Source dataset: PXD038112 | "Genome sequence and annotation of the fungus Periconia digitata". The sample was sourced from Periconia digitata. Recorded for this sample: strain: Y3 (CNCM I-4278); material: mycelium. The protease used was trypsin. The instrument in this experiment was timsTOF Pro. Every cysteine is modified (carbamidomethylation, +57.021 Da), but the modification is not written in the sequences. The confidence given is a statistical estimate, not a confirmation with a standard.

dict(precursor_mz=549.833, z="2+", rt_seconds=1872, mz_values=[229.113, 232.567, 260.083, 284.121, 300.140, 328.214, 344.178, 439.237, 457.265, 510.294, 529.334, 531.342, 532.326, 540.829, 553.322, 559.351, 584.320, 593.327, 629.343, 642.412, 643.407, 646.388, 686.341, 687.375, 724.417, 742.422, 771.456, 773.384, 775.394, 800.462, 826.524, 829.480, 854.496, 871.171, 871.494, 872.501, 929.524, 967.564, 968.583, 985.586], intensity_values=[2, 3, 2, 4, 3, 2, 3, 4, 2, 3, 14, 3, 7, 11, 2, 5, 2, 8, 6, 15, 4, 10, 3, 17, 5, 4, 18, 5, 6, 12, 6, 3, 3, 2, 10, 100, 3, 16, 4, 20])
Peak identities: y5+ at 529.334, y6+ at 642.412, y7+ at 771.456, y8+ at 872.501, y9+ at 985.586, b4+ at 457.265, b7+ at 742.422, y8-H2O+ at 854.496, y9-H2O+ at 967.564, b7-H2O+ at 724.417, precursor-H2O++ at 540.829, internal LTE at 344.178
Suggested sequence: LLTELATLPK
Conf.: secure, 99%
Also possible: none found
Modifications: none | Bond coverage: 6 of 9 | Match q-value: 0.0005 | Source protein: Cytochrome P450 (PDIGIT_LOCUS5972, A0A9W4UCP4) | Residues: 327-336 | Neutral mass: 1097.651 Da | Residues the ladder does not order: A6-T7, L8-K10